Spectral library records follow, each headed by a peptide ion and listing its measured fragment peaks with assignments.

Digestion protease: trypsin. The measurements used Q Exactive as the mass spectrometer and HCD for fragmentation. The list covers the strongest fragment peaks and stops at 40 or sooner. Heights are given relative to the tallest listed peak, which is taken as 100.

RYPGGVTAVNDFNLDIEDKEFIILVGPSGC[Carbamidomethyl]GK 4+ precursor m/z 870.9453
244.165	5	?
303.139	7	y6++
314.207	4	?
320.172	10	b2+
357.191	4	b7-H2O++
364.165	8	y3+
392.709	8	b8-H2O++
421.186	12	y4+
508.219	8	y5+
605.271	53	y6+
630.337	9	b6+
644.282	5	y7-H2O+
662.292	100	y7+
731.384	7	b7+
752.879	5	b14++
761.361	46	y8+
802.421	17	b8+
874.442	16	y9+
901.489	16	b9+
987.531	9	y10+
1015.534	5	b10+
1103.557	5	?
1109.034	5	b20-NH3++
1117.540	22	b20++
1125.550	4	?
1130.559	13	b11+
1177.078	4	?
1191.074	31	b21++
1233.621	5	y22++
1239.598	7	?
1247.616	19	b22++
1277.627	6	b12+
1304.159	7	b23++
1391.671	6	b13+
1504.754	6	b14+
1619.780	9	b15+
1732.868	7	b16+
1733.868	8	b16+ isotope
1861.909	6	b17+
1976.935	6	b18+
ID confidence: confident

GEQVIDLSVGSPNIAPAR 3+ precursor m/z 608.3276
129.102	23	?
136.076	22	?
141.066	17	?
143.118	43	?
147.113	21	?
155.082	22	?
159.076	24	a2+
159.113	16	?
171.113	34	?
175.119	22	y1+
187.071	42	b2+
200.139	17	int QV-CO
201.123	24	int LS
212.103	42	int PN
214.119	16	?
228.134	15	int QV
229.119	26	int ID
268.166	17	?
289.187	16	?
298.140	16	?
315.130	81	b3+
326.182	15	y3-NH3+
343.209	67	y3+
369.716	69	y7++
396.224	17	int PNIA
414.200	28	b4+
414.246	81	y4+
502.284	21	?
527.331	37	y5+
641.374	41	y6+
738.425	100	y7+
752.919	17	?
819.476	47	?
825.461	21	y8+
864.468	15	y9-H2O+
882.479	86	y9+
890.515	14	?
981.548	14	y10+
1004.561	16	?
1068.582	17	y11+
ID confidence: confident

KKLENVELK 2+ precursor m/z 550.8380
84.045	2	immonium E-H2O
84.081	100	immonium K-NH3
86.097	14	immonium L/I
101.108	9	a1+
102.055	5	immonium E
110.072	4	?
115.087	2	?
120.081	5	?
129.102	76	y1-H2O+
130.086	11	y1-NH3+
136.075	4	?
138.055	5	?
147.113	23	y1+
175.119	8	?
183.113	2	?
195.088	4	?
222.160	3	?
240.170	3	b2-NH3+
242.186	2	y2-H2O+
257.197	6	b2+
260.197	16	y2+
304.161	10	?
343.161	3	int ENV
371.228	4	y3-H2O+
389.238	3	y3+
456.245	2	int LENV
486.789	5	y8++
542.325	6	precursor-NH3++
585.287	3	?
602.349	4	y5+
639.273	3	?
713.382	2	y6-H2O+
731.392	7	y6+
802.336	5	?
841.477	8	b7+
844.476	22	y7+
901.404	4	?
954.563	4	b8+
972.439	3	?
972.569	11	y8+
ID confidence: confident

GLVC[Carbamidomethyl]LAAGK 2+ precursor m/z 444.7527
70.066	7	?
72.081	88	immonium V
73.047	5	?
84.045	4	?
84.081	9	immonium K-NH3
86.097	74	immonium L/I
91.058	7	?
101.071	8	?
102.055	3	?
117.102	5	?
120.081	6	?
129.102	19	y1-H2O+
130.065	6	?
130.086	4	y1-NH3+
133.043	5	immonium C(cam)
136.076	3	?
143.118	100	a2+
147.113	8	y1+
149.045	4	?
167.055	5	?
171.113	39	b2+
175.119	3	?
185.164	4	?
204.134	12	y2+
215.139	4	?
225.160	4	?
246.127	5	int C[Carbamidomethyl]L-CO
260.106	9	int VC[Carbamidomethyl]
270.181	5	b3+
274.122	6	int C[Carbamidomethyl]L
275.171	17	y3+
345.159	10	int C[Carbamidomethyl]LA
346.208	17	y4+
359.028	25	?
359.699	7	y7++
373.191	3	int LVC[Carbamidomethyl]
416.196	4	int C[Carbamidomethyl]LAA
459.292	16	y5+
619.323	34	y6+
718.391	20	y7+
ID confidence: confident

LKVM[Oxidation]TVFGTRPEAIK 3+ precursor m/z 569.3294
120.081	6	immonium F
129.102	100	y1-H2O+
130.086	18	y1-NH3+
136.076	8	?
147.113	25	y1+
166.086	11	?
173.128	4	int TV-CO
183.113	4	int TV-H2O
201.123	4	int TV
225.159	3	b2-NH3+
230.084	3	?
242.186	17	b2+
247.111	5	int VM[Oxidation]
249.090	3	int M[Oxidation]T
256.165	7	?
260.197	3	y2+
274.187	4	?
331.234	4	y3+
341.255	8	b3+
348.158	6	int VM[Oxidation]T
510.294	4	?
531.633	15	y14+++
559.322	3	y10++
609.846	9	y11++
651.364	9	y12-CH4SO++
667.347	3	?
683.362	11	y12++
700.898	15	y13-CH4SO++
709.893	3	?
723.892	11	b13++
724.393	14	b13++ isotope
732.896	18	y13++
733.398	18	y13++ isotope
780.935	3	?
797.449	3	y7-NH3+
871.499	8	y8+
1018.567	15	y9+
1117.637	5	y10+
1205.598	3	?
1218.686	7	y11+
ID confidence: confident

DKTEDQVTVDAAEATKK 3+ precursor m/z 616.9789
129.102	64	y1-H2O+
147.113	12	y1+
173.128	28	int VT-CO
187.071	8	int DA
201.123	15	int VT
209.092	12	?
215.103	11	int VD
226.118	32	b2-H2O+
230.150	15	int KT
231.097	8	int TE
244.093	11	int DQ
244.129	21	b2+
244.165	15	?
275.208	15	y2+
316.150	18	int TVD
359.156	16	b6++
359.708	10	y7++
376.255	15	y3+
417.222	13	y8++
447.293	24	y4+
450.209	22	b8-H2O++
459.215	19	b8++
466.756	9	y9++
474.183	9	int TEDQ
474.219	10	b4+
576.335	25	y5+
589.247	14	b5+
606.273	11	?
647.372	38	y6+
699.294	13	b6-H2O+
700.280	13	b6-NH3+
717.304	44	b6+
718.408	42	y7+
803.402	9	y15++
816.370	30	b7+
833.436	100	y8+
899.410	27	b8-H2O+
917.421	19	b8+
932.504	44	y9+
1033.552	52	y10+
ID confidence: confident